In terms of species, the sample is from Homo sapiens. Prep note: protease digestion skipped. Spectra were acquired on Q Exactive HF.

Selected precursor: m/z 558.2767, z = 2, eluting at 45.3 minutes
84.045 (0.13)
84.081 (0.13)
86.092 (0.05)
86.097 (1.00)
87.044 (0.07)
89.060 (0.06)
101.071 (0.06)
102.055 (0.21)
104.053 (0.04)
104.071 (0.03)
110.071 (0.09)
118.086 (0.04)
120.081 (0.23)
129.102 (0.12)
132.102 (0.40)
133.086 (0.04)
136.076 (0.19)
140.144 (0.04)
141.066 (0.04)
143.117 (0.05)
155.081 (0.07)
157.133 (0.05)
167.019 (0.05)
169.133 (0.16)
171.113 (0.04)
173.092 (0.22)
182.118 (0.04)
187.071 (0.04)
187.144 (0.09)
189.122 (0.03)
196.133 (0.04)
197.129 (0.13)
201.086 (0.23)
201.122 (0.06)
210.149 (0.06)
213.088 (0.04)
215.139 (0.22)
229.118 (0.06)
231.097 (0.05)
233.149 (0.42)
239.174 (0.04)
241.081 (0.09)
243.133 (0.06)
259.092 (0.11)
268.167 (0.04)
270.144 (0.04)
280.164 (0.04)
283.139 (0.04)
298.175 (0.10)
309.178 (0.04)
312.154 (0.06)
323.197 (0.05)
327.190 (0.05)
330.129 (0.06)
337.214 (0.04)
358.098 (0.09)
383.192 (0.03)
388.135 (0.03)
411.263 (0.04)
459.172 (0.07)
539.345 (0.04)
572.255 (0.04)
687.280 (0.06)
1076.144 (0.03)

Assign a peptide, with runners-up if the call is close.
AEEELDPVTL, very high

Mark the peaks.
immonium E-18 at 84.045, immonium L/I at 86.097, immonium E at 102.055, y1 at 132.102, internal PV-28 at 169.133, a2 at 173.092, internal PV at 197.129, b2 at 201.086, internal VT at 201.122, internal DP at 213.088, y2-18 at 215.139, internal LD at 229.118, internal EE-28 at 231.097, y2 at 233.149, internal EE-18 at 241.081, internal EL at 243.133, internal EE at 259.092, internal PVT-18 at 280.164, internal PVT at 298.175, internal DPV at 312.154, b3 at 330.129, internal EEE at 388.135, y4-18 at 411.263, b4 at 459.172, b5 at 572.255, b6 at 687.280